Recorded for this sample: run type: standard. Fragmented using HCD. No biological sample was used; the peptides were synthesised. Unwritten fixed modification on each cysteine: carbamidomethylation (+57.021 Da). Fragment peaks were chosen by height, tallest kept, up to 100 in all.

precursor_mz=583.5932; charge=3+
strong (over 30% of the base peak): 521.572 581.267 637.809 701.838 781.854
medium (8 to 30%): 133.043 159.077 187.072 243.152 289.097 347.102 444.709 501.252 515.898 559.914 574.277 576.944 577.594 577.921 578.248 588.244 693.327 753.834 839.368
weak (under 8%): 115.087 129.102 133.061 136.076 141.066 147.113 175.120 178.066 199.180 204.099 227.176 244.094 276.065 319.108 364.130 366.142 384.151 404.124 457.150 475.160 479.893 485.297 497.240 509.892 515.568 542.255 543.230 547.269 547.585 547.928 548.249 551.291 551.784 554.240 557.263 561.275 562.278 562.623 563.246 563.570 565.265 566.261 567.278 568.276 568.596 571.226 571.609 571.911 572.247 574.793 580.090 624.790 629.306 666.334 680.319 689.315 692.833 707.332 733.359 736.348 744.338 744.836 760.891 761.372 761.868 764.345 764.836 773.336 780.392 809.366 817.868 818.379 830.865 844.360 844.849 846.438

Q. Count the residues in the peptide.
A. 14 residues.

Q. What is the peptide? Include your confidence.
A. ADCQLCICQDGRPR
Confidence in the match: 99%
Close rivals: none in contention

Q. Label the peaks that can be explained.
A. y1 at 175.120, y4 at 485.297, y4^2+ at 243.152, y7^2+ at 444.709, y8^2+ at 501.252, y9^2+ at 581.267, y10^2+ at 637.809, y11^2+ at 701.838, y12^2+ at 781.854, y12^3+ at 521.572, y13^2+ at 839.368, y13^3+ at 559.914, b2 at 187.072, b3 at 347.102, b4 at 475.160, b5 at 588.244, y11-H2O^2+ at 692.833, y11-NH3^2+ at 693.327, y12-NH3^2+ at 773.336, b4-H2O at 457.150, a2 at 159.077, a3 at 319.108, p-H2O^3+ at 577.594, p-NH3^3+ at 577.921, internal QD at 244.094, internal DC at 276.065, internal CQ at 289.097, internal DCQ at 404.124, imm. C(cam) at 133.043